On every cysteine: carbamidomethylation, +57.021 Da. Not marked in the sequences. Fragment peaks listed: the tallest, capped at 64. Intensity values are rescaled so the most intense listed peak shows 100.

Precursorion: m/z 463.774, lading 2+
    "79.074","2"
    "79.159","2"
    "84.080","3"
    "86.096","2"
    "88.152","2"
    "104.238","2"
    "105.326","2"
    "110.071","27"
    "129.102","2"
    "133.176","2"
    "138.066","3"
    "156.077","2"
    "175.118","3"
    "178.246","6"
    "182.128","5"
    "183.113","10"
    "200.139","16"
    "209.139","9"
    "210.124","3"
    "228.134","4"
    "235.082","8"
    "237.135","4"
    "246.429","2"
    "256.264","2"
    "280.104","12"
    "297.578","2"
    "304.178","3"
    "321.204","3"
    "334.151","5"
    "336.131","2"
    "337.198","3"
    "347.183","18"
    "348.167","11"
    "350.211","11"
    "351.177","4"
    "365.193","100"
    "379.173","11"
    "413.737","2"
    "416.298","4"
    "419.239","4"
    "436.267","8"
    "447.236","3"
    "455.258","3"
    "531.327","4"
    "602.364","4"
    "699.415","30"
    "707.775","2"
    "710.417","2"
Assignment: QVPADIKR
Confidence: 98%
Also possible: none found
PTMs: none; Calculated monoisotopic mass: 925.5345 Da; Intensity explained: 23%; Backbone bonds with an ion: 5 of 7; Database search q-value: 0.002; From protein: Cell surface protein (CUC04_06505, A0A2G9II70); Location: 266-273; Observed mass: 925.533 Da; Peptide ends: one end was not made by the enzyme; Order taken from the database: Q1-V2, I6-K7
Fragment assignments: y6 at 699.415, a2 at 200.139, y6²⁺ at 350.211, y3 at 416.298, y4 at 531.327, y5 at 602.364, b2 at 228.134, imm. K-NH3 at 84.080, y1 at 175.118, b2-H2O at 210.124, precursor-NH3²⁺ at 455.258, imm. L/I at 86.096

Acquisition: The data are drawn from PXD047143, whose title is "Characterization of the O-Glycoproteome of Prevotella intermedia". The sample comes from Prevotella intermedia ATCC 25611 = DSM 20706. Sample details: strain: ATCC 25611. Protease for the digest: trypsin. The data come from Orbitrap Fusion Lumos.